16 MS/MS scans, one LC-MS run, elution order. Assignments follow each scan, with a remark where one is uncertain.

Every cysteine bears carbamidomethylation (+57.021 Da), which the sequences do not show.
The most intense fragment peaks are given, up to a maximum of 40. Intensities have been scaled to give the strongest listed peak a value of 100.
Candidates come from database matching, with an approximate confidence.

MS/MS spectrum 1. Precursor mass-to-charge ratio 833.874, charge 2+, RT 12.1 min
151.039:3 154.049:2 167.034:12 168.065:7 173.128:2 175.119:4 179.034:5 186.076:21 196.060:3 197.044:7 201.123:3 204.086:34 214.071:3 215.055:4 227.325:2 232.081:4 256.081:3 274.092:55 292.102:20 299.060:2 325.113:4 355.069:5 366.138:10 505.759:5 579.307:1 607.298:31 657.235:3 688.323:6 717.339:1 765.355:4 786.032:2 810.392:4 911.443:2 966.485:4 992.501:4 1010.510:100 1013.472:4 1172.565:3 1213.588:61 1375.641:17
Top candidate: VTSGSTTTTR + O-linked sugar of composition HexNAc1Hex1NeuAc1 (+656.228 Da) (site open), probability 0.90
Peak identities: 168.07: HexNAc-2H2O oxonium | 173.13: a2 | 175.12: y1 | 186.08: HexNAc-H2O oxonium | 201.12: b2 | 204.09: HexNAc oxonium | 274.09: NeuAc-H2O oxonium | 292.10: NeuAc oxonium | 366.14: HexHexNAc oxonium | 505.76: Y0++ | 579.31: y5 | 607.30: Y1++ | 657.24: HexHexNAcNeuAc oxonium | 717.34: b8-H2O | 810.39: y8 | 911.44: y9 | 1010.51: Y0 | 1213.59: Y1

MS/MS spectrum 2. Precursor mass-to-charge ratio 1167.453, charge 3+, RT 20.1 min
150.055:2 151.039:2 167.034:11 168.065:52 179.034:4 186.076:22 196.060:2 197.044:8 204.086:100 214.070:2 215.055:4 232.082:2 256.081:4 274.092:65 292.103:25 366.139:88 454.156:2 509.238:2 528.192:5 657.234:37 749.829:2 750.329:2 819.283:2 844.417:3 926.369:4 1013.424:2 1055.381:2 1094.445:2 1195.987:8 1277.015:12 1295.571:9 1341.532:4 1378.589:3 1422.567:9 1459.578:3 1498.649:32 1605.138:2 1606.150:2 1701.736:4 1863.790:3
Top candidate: GVN[Glycan:HexNAc4Hex5NeuAc2]VCQETCTK, probability 0.90
Theoretical neutral mass: 3499.3370 Da
Bond coverage: 2 of 10
Stretches of unproven order: G1-V4, C5-E7, T8-K11
Peak identities: 168.07: HexNAc-2H2O oxonium | 186.08: HexNAc-H2O oxonium | 204.09: HexNAc oxonium | 274.09: NeuAc-H2O oxonium | 292.10: NeuAc oxonium | 366.14: HexHexNAc oxonium | 509.24: y4 | 528.19: Hex2HexNAc oxonium | 657.23: HexHexNAcNeuAc oxonium | 749.83: Y1++ | 750.33: Y1++ isotope | 926.37: y7 | 1013.42: Y4++ | 1094.45: Y5++ | 1295.57: Y0 | 1498.65: Y1 | 1701.74: Y2 | 1863.79: Y3

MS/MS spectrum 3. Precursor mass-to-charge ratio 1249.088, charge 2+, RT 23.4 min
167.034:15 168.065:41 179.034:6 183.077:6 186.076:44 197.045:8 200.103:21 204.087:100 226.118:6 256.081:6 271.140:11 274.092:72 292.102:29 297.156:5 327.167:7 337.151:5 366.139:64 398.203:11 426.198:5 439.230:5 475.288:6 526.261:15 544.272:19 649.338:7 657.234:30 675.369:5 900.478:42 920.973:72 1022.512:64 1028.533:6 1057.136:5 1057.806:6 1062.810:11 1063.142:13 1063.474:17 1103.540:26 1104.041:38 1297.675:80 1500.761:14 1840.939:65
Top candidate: unidentified

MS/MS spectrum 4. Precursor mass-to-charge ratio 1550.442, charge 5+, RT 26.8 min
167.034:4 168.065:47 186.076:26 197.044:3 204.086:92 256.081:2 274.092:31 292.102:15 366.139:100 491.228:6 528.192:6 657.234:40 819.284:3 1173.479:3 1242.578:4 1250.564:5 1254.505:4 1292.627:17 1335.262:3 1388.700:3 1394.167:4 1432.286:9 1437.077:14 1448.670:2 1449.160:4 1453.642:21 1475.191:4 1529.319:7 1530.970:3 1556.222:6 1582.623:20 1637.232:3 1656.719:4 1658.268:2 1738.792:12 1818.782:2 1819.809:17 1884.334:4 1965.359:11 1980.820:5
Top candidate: none found

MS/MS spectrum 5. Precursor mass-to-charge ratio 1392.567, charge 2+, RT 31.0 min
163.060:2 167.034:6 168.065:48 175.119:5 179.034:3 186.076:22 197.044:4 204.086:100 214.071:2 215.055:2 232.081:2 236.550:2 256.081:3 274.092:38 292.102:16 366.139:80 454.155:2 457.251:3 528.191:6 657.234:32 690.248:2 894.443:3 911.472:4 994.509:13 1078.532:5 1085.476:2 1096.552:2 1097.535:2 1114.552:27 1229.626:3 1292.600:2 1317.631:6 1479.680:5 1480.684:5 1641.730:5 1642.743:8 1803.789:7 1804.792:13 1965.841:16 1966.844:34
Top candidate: unassigned

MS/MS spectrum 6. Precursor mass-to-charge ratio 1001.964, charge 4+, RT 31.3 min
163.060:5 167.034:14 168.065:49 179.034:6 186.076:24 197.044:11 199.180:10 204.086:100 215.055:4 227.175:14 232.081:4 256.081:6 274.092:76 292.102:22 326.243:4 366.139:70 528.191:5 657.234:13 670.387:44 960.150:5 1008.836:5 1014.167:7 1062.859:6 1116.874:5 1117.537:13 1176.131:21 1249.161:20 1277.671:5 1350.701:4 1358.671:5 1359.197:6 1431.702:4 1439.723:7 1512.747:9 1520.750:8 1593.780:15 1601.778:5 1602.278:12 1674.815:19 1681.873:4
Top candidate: no reliable match

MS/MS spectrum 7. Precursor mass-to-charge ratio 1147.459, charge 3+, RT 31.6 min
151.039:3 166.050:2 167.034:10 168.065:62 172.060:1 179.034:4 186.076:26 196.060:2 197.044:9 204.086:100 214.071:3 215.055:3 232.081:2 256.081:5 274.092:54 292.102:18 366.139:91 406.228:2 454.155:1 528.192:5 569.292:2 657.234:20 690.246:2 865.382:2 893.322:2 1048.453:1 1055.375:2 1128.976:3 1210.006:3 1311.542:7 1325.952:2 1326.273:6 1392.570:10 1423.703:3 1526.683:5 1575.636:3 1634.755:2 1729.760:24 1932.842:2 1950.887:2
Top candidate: not identified

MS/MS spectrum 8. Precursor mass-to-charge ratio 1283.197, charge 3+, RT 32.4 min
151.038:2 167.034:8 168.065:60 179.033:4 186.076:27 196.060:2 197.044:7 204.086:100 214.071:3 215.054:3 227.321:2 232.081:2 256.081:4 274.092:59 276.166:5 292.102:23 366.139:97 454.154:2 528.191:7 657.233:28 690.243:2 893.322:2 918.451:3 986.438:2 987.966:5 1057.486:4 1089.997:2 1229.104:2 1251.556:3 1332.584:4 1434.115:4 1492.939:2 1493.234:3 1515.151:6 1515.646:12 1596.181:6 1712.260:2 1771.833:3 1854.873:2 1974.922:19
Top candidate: VCQDCPLLAPLN[Glycan:HexNAc4Hex6NeuAc1]DTR, probability 0.90
Theoretical neutral mass: 3846.5691 Da
Bond coverage: 3 of 14
Stretches of unproven order: V1-L8, P10-D13, T14-R15
Peak identities: 168.07: HexNAc-2H2O oxonium | 186.08: HexNAc-H2O oxonium | 204.09: HexNAc oxonium | 274.09: NeuAc-H2O oxonium | 276.17: y2 | 292.10: NeuAc oxonium | 366.14: HexHexNAc oxonium | 528.19: Hex2HexNAc oxonium | 657.23: HexHexNAcNeuAc oxonium | 986.44: b8 | 987.97: Y1++ | 1057.49: b9 | 1251.56: Y4++ | 1332.58: Y5++ | 1771.83: Y0 | 1974.92: Y1

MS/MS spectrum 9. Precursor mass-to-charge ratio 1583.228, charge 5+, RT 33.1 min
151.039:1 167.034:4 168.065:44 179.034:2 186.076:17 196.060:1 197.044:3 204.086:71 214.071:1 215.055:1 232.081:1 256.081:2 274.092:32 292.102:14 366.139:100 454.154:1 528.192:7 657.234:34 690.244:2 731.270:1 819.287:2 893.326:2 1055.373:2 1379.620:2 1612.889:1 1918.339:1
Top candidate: no reliable match

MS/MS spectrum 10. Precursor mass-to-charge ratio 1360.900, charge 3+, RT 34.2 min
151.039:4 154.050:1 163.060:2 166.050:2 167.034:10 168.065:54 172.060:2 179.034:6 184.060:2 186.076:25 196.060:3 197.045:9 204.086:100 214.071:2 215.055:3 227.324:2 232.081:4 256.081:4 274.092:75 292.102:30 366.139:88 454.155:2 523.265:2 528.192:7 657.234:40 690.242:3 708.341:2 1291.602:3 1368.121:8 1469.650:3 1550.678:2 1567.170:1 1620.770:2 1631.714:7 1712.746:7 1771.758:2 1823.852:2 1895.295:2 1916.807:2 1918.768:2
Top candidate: unidentified

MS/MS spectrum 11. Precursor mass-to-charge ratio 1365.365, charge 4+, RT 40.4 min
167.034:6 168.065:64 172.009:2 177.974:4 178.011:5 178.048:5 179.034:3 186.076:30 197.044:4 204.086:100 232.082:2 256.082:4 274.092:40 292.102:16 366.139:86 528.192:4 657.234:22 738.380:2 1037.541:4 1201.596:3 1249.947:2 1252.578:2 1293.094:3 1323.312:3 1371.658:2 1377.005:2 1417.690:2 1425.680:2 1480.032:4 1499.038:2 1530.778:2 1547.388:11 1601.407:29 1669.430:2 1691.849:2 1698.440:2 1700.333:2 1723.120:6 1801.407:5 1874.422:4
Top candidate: not identified

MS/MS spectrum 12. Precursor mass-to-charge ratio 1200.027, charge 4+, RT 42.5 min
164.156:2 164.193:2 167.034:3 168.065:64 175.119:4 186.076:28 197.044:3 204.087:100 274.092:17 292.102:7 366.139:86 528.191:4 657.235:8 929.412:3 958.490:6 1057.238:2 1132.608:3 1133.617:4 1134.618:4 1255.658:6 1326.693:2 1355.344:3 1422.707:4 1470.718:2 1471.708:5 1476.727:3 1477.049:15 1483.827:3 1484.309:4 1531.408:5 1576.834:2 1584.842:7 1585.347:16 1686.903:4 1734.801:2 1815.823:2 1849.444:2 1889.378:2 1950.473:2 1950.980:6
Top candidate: unassigned

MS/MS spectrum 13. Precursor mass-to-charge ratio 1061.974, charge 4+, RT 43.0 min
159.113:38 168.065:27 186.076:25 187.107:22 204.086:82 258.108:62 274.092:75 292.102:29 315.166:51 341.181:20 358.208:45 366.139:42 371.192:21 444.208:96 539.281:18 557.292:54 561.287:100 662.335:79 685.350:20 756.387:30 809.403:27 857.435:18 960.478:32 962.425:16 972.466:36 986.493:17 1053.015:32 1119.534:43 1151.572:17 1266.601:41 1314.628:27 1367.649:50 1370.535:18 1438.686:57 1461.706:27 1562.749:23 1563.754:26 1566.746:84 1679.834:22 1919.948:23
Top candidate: no reliable match

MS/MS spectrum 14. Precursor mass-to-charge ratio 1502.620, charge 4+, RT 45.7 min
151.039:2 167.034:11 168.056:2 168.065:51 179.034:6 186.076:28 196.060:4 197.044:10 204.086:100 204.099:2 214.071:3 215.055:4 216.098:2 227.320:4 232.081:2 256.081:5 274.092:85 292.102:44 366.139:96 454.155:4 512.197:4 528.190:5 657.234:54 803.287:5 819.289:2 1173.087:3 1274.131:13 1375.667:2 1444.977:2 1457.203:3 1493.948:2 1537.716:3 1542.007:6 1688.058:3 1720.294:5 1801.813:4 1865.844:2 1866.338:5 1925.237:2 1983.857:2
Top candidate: no reliable match

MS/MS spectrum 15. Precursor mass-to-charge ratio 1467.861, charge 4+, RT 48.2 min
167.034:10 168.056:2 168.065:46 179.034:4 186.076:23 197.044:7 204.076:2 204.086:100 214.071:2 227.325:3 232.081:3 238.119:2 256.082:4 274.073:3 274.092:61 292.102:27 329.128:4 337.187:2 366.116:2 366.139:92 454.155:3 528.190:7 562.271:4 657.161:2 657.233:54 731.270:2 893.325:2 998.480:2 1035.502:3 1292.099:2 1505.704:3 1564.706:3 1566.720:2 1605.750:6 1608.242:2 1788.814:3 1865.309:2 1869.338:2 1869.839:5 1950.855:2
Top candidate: no confident match

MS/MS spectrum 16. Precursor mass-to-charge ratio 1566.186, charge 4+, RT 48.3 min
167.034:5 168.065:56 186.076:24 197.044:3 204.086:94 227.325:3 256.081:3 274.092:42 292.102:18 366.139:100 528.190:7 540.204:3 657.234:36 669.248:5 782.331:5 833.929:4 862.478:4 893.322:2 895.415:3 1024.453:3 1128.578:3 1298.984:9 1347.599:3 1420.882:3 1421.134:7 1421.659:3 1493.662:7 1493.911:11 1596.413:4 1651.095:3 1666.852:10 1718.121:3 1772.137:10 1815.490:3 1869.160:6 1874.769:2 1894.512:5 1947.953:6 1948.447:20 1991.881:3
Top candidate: no peptide assigned

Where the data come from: The enzyme used for digestion was trypsin. Which fragmentation method? HCD.